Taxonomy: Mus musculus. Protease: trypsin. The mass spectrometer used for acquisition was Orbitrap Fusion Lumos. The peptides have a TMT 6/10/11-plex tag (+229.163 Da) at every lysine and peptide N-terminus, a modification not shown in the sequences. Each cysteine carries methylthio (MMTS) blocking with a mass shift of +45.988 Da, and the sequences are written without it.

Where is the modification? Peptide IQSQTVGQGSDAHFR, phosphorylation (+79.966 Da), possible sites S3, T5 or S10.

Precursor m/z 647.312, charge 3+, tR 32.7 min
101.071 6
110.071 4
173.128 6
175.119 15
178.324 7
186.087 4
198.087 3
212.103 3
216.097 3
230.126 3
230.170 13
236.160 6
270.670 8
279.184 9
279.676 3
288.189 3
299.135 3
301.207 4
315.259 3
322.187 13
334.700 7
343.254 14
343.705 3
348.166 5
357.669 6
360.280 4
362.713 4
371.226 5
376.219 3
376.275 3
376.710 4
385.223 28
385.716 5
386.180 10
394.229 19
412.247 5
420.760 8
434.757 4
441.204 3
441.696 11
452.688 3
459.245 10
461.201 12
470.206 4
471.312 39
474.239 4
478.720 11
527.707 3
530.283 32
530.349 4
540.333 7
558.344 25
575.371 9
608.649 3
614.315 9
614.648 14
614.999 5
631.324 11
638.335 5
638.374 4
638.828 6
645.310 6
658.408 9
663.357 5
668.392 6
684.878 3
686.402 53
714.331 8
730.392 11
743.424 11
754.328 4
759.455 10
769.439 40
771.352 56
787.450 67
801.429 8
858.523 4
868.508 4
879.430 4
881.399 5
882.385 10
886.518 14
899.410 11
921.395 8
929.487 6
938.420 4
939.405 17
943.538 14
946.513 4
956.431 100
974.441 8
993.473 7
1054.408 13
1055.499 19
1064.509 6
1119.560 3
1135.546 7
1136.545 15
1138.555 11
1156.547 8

Localized to S10: IQSQTVGQGS[Phospho]DAHFR. Supporting ion data: b5 at 787.450, b6 at 886.518 and b7 at 943.538. Fit: S10, not T5. A modification at S10 accounts for b3 at 558.344, b4 at 686.402 and b5 at 787.450, whereas one at S3 does not.

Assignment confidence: confident, 99%
Fragment assignments: 101.071 = imm. Q, 110.071 = imm. H, 175.119 = y1, 186.087 = int. GQ, 198.087 = int. QS-H2O, 216.097 = int. QS, 230.126 = y3(2+), 230.170 = intact tag, 315.259 = a1, 322.187 = y2, 343.254 = b1, 357.669 = y6-H3PO4(2+), 386.180 = y7-H3PO4(2+), 459.245 = y3, 471.312 = b2, 478.720 = y9-H3PO4(2+), 527.707 = y9(2+), 530.283 = y4, 530.349 = a3, 540.333 = b3-H2O, 558.344 = b3, 614.648 = p-H3PO4(3+), 645.310 = y5, 658.408 = a4, 668.392 = b4-H2O, 686.402 = b4, 714.331 = y6-H3PO4, 759.455 = a5, 769.439 = b5-H2O, 771.352 = y7-H3PO4, 787.450 = b5, 858.523 = a6, 868.508 = b6-H2O, 886.518 = b6, 899.410 = y8-H3PO4, 943.538 = b7, 956.431 = y9-H3PO4, 1054.408 = y9, 1055.499 = y10-H3PO4, 1156.547 = y11-H3PO4